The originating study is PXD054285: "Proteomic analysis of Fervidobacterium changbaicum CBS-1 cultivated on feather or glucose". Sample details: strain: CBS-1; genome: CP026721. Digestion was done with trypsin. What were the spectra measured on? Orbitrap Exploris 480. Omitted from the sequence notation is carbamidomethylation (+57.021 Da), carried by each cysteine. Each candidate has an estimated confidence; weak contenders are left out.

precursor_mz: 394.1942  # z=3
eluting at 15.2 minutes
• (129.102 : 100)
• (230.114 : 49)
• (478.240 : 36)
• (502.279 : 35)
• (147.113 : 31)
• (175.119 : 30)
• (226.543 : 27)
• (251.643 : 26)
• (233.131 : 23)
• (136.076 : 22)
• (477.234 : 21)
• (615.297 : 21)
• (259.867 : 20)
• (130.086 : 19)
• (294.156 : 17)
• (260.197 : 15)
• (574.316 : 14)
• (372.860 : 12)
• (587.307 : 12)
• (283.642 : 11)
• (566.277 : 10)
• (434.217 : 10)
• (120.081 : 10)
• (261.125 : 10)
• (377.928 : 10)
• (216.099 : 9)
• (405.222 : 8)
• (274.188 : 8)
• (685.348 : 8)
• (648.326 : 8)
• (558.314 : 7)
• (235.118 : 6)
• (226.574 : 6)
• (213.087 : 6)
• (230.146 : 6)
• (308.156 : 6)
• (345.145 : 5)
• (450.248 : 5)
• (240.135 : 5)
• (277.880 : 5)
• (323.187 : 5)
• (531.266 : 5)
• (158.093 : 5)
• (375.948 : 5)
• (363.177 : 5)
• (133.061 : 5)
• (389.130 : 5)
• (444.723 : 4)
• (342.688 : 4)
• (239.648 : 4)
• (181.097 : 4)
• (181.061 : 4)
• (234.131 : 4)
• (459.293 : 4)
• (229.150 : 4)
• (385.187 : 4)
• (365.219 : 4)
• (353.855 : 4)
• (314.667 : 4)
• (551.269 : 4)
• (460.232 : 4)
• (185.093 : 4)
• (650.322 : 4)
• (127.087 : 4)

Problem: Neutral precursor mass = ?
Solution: 1179.561 Da, the result of (m/z minus 1.00728) times 3.

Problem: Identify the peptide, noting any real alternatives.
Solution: RYTGHPM[+15.9949]FR, fairly confident

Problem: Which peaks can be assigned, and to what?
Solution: 175.119 [y_1 +R] | 235.118 [y_3++ +M[+15.9949]F] | 566.277 [y_4 +P] | 283.642 [y_4++] | 478.240 [b_4] | 615.297 [b_5 +H] | 308.156 [b_5++] | 158.093 [y_1-NH3] | 405.222 [y_3-CH4SO] | 502.279 [y_4-CH4SO] | 251.643 [y_4-CH4SO++] | 460.232 [b_4-H2O] | 450.248 [a_4] | 587.307 [a_5] | 372.860 [precursor-CH4SO+++] | 120.081 [immonium F] | 136.076 [immonium Y]